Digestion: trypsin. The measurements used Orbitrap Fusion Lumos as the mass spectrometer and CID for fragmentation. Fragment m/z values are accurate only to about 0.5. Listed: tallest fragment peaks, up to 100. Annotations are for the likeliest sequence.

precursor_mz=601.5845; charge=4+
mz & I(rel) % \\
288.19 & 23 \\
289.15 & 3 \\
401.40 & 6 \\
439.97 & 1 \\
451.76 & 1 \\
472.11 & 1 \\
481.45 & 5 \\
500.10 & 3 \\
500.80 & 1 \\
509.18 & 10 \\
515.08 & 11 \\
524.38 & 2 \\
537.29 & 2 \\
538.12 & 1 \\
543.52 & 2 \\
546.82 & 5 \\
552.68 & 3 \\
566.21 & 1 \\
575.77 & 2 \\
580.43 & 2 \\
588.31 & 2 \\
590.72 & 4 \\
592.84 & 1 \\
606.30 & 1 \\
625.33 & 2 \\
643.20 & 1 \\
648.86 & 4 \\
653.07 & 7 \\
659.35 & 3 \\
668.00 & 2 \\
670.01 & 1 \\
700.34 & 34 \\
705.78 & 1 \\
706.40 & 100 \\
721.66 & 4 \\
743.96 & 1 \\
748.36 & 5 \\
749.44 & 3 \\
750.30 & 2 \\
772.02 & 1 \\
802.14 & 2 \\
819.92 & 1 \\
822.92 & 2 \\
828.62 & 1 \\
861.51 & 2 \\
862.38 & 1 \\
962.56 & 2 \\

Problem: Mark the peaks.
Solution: 288.19 y(2) +IR | 588.31 y(6) | 748.36 y(7) +C[Carbamidomethyl] | 802.14 y(15)(2+) | 401.40 b(3)(2+) +[TMT6plex]-K[TMT6plex]VD | 653.07 b(8)(2+) | 721.66 b(9)(2+) +H | 515.08 b(10)(3+) +T | 706.40 b(16)(3+) | 509.18 b(10)-18(3+) | 700.34 b(16)-18(3+) | 749.44 y(7) isotope

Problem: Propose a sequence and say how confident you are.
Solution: [TMT6plex]-K[TMT6plex]VDFVSGLHTLC[Carbamidomethyl]GAGDIR (prob. 99%)

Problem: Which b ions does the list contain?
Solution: b3, b8, b9, b10 and b16.